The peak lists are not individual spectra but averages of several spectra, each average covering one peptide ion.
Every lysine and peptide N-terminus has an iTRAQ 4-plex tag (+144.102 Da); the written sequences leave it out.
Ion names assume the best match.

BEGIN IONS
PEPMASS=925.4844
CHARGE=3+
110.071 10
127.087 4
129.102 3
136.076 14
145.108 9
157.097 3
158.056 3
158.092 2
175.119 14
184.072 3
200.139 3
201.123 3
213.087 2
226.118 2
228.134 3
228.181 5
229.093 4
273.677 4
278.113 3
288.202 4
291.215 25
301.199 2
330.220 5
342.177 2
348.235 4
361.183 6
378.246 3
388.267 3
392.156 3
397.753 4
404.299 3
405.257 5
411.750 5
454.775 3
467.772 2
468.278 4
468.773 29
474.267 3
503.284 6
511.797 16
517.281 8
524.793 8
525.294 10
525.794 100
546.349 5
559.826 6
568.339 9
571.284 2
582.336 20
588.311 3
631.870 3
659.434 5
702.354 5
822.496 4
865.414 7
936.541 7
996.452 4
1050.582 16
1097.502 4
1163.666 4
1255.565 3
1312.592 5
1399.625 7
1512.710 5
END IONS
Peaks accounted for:
ion	m/z
y1	175.119
y3	361.183
y4	474.267
y5	588.311
y6	702.354
y7	865.414
y8	996.452
y9	1097.502
y11	1255.565
y12	1312.592
y13	1399.625
y14	1512.710
b2	546.349
b2 2+	273.677
b3	659.434
b3 2+	330.220
b4	822.496
b4 2+	411.750
b5	936.541
b5 2+	468.773
b6	1050.582
b6 2+	525.794
b7	1163.666
b7 2+	582.336
b8 2+	631.870
y1-NH3	158.092
y5-NH3	571.284
b6-NH3 2+	517.281
int(NI-CO)	200.139
int(LS)	201.123
int(NI)	228.134
int(NN)	229.093
int(YN)	278.113
int(NNI)	342.177
int(YNN)	392.156
Y immonium	136.076
intact tag	145.108
Candidate: KELYNNIVLSGGTTMYNNIGER - 0.99
Mods: only the fixed ones
Monoisotopic mass: 2773.4312 Da
Cleavages seen: 18 of 21
From protein: Actin-2 (ACT2, Q8ILW9)
Residues whose order the peaks leave open: K1-E2, G12-T13, G20-E21

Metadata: Organism(s): Plasmodium falciparum. Fragmentation used: HCD.